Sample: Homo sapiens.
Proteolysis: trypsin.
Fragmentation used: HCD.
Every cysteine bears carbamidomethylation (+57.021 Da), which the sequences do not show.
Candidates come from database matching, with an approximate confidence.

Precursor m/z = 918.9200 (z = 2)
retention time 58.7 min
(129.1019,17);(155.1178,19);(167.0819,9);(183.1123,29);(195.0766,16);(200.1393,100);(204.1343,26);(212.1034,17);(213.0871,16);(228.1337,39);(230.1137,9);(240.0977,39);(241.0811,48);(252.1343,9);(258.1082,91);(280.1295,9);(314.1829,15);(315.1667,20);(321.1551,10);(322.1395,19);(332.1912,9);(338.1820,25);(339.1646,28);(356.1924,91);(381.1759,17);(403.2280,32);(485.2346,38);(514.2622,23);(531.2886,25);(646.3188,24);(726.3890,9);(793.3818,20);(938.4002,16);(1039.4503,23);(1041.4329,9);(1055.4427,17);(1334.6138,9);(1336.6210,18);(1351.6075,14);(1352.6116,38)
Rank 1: NLQEPSLTCFDQ(+0.98)AQGK - 0.60; NLQEPSLTCFDQAQGK as its M+1 isotope - 0.30
Source protein: Regulator of G-protein signaling 8 (RGS8, P57771); Residues: 134-149; Neutral mass: 1835.825 Da
Interpreted peaks (best match): y2 (204.1343), y3 (332.1912), y4 (403.2280), y9 (1055.4427), y12 (1352.6116), b2 (228.1337), b3 (356.1924), b4 (485.2346), y1-H2O (129.1019), y3-H2O (314.1829), y3-NH3 (315.1667), b3-H2O (338.1820), b3-NH3 (339.1646), a2 (200.1393), internal-QE-CO (230.1137), internal-QE-H2O (240.0977), internal-QE (258.1082)